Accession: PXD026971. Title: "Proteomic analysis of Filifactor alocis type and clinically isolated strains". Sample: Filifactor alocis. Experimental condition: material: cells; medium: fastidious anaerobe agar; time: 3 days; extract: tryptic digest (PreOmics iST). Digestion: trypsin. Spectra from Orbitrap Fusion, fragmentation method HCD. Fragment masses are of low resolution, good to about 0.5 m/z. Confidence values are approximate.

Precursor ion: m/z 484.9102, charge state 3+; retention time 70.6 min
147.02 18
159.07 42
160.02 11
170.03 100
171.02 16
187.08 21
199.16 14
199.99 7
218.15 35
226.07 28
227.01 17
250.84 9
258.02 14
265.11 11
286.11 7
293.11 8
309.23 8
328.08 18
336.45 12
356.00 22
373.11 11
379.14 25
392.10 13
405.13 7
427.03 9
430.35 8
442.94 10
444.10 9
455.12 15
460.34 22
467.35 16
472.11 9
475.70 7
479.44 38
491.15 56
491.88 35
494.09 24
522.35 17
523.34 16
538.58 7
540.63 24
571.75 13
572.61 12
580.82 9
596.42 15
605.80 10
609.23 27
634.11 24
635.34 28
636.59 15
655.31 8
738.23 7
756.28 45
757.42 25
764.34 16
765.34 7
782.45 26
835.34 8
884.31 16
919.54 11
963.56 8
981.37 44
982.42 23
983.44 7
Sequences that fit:
#1 WGEVPKFDFEAK, 99%
Mods: none; Molecular formula: C70H97N15O19; Precursor mass error: +0.2 ppm; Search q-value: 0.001; Observed mass: 1451.709 Da; Stretches of unproven order: W1-E3, F9-E10
Peak annotations:
147.02: y1
218.15: y2
494.09: y4
609.23: y5
756.28: y6
379.14: y6++
884.31: y7
442.94: y7++
981.37: y8
491.15: y8++
328.08: y8+++
540.63: y9++
373.11: b3
472.11: b4
738.23: y6-H2O
596.42: y10-H2O++
226.07: b2-H2O
159.07: imm(W)
757.42: y6 isotope
982.42: y8 isotope